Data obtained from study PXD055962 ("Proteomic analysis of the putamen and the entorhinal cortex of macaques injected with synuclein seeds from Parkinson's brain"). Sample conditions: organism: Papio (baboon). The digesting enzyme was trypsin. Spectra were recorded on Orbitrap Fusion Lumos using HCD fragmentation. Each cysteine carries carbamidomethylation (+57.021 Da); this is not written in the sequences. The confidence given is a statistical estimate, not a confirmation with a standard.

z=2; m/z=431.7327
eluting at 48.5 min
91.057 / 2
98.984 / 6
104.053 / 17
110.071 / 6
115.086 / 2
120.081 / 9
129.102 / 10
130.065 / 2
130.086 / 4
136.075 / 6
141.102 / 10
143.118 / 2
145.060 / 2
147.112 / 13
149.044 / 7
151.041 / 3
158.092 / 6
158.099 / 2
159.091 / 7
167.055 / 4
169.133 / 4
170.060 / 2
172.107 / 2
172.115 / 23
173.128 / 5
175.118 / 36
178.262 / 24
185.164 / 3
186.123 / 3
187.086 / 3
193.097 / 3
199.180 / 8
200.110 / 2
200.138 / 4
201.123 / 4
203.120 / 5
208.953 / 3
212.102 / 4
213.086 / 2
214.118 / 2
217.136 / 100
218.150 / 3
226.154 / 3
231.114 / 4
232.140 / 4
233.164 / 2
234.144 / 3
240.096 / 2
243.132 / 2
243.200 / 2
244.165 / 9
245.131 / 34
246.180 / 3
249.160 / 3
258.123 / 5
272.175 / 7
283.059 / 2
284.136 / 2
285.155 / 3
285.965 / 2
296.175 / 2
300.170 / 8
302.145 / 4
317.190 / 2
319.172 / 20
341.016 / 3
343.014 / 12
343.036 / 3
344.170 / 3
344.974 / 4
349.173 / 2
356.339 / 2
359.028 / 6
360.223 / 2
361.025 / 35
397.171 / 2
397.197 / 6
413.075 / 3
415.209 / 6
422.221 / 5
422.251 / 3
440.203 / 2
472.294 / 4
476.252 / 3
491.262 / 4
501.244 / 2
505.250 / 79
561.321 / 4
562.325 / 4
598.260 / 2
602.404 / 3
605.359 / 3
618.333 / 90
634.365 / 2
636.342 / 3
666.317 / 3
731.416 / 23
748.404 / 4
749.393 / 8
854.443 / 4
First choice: MLIWSGR 0.99
Elemental formula: C39H63N11O9S | Calculated monoisotopic mass: 861.4531 Da | Mass error: -2.6 ppm | Intensity explained: 52% | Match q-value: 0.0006 | From protein: Protein FAM162A (FAM162A, A0A8I5N7C8) | Observed mass: 861.451 Da | Order taken from the database: none
Peak identities: 104.053 = Imm-M, 145.060 = int(SG), 158.092 = y1-NH3, 159.091 = Imm-W, 175.118 = y1, 217.136 = a2, 232.140 = y2, 245.131 = b2, 272.175 = int(IW-CO), 300.170 = int(IW), 302.145 = y3-NH3, 319.172 = y3, 505.250 = y4, 618.333 = y5, 731.416 = y6